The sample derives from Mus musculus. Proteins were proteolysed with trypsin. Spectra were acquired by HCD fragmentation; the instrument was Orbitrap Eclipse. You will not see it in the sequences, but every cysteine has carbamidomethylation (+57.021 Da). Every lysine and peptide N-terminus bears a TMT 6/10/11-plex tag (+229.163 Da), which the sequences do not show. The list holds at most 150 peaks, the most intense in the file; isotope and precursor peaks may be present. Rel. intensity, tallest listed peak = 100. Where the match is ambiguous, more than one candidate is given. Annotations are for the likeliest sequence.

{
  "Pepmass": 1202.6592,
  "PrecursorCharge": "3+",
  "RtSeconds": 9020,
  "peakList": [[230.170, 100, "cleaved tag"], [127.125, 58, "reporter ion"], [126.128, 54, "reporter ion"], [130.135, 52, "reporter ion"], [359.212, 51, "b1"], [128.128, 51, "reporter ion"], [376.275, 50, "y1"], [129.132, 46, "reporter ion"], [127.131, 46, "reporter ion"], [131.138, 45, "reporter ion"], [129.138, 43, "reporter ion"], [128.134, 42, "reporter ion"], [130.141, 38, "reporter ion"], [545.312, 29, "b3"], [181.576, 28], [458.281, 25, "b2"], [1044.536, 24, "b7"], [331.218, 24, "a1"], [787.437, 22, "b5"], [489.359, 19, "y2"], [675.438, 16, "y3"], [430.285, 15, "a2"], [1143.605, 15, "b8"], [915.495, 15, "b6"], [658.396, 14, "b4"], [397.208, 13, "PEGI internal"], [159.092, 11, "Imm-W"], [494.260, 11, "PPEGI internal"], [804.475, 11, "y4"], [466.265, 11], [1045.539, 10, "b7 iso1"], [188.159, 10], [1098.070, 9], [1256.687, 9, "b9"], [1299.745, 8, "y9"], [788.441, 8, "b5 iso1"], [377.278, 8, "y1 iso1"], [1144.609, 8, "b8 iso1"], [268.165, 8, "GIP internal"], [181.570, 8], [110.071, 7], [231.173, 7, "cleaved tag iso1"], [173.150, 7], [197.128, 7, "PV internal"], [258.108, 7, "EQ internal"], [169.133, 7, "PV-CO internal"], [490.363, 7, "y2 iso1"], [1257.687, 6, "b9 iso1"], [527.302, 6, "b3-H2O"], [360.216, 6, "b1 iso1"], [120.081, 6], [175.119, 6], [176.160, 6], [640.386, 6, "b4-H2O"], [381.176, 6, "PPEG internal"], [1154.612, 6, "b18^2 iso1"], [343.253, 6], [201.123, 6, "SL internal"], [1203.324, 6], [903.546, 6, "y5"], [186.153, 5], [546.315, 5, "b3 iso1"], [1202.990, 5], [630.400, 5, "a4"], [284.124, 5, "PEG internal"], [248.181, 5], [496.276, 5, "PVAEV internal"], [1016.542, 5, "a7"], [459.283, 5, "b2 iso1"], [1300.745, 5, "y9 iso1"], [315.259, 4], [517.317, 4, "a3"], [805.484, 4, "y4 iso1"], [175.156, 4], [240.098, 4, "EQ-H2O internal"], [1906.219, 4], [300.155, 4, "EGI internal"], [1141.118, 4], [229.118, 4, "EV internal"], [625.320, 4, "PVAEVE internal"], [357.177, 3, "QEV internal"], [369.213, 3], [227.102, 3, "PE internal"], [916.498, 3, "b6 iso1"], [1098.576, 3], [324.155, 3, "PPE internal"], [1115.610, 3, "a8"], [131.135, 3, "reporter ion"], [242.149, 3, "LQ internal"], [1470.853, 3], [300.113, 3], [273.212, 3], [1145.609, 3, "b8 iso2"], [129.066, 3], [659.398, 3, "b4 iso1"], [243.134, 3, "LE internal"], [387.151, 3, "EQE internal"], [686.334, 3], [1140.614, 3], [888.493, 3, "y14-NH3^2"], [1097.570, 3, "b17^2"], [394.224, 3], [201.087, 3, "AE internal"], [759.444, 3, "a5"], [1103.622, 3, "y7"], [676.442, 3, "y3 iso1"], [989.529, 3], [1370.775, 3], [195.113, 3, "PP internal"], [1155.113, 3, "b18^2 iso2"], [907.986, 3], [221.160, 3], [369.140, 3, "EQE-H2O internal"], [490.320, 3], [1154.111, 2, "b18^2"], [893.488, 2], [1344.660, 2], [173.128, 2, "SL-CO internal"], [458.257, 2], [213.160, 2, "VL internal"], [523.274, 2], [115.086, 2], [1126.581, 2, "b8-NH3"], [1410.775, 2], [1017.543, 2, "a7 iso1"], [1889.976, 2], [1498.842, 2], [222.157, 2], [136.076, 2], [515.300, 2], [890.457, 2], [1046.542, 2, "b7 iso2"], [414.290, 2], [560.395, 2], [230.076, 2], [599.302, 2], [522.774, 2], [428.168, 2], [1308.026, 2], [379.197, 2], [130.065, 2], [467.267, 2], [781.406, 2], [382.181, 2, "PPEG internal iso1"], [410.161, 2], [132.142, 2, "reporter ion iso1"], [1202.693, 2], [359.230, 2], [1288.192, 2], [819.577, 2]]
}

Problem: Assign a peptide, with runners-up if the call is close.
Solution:
1. EVSLEQEVLLQCRPPEGIPVAEVEWLK (prob. 0.99)

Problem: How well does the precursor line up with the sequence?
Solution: Error -0.6 ppm vs. calculated m/z 1202.6600.